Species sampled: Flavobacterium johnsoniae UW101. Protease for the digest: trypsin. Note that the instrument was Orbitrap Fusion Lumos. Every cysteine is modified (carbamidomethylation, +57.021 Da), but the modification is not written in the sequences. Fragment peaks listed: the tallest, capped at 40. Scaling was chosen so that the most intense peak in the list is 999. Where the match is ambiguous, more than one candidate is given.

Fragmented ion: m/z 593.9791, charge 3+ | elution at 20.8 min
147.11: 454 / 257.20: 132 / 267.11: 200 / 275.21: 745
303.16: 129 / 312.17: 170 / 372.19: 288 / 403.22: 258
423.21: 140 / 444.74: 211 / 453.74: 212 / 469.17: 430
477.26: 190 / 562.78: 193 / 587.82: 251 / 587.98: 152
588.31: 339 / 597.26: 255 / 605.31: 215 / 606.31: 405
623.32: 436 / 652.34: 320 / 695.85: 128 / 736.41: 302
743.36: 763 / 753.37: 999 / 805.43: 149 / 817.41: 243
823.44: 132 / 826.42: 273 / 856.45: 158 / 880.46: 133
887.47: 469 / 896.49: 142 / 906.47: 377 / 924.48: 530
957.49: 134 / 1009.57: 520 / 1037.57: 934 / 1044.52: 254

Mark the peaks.
- y(1), 147.11
- y(2)-H2O, 257.20
- internal HE, 267.11
- y(2), 275.21
- b(5)-H2O++, 303.16
- b(5)++, 312.17
- y(6)++, 372.19
- b(7)-H2O++, 403.22
- b(3), 423.21
- b(8)-H2O++, 453.74
- internal HESD, 469.17
- y(4), 477.26
- b(10)++, 587.82
- p-H2O+++, 587.98
- p-NH3+++, 588.31
- b(5)-H2O, 605.31
- y(5), 606.31
- b(5), 623.32
- b(11)++, 652.34
- b(12)++, 695.85
- b(6), 736.41
- y(6), 743.36
- b(13)++, 753.37
- b(7)-H2O, 805.43
- b(14)++, 817.41
- b(7), 823.44
- y(7), 856.45
- a(8), 896.49
- b(8)-H2O, 906.47
- b(8), 924.48
- y(8), 957.49
- a(9), 1009.57
- b(9), 1037.57
- y(9), 1044.52

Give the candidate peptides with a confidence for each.
1) RHELSLSTIHESDKK 0.99

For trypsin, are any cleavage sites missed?
2 in total, after R1 and K14.

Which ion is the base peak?
m/z 753.37 is assigned as b(13)++, that is, the first 13 residues (RHELSLSTIHESD), charge 2+.

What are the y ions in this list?
y1, y2, y4, y5, y6, y7, y8 and y9.

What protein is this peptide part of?
Uncharacterized protein (Fjoh_4679, A5FAU5), residues 249 to 263.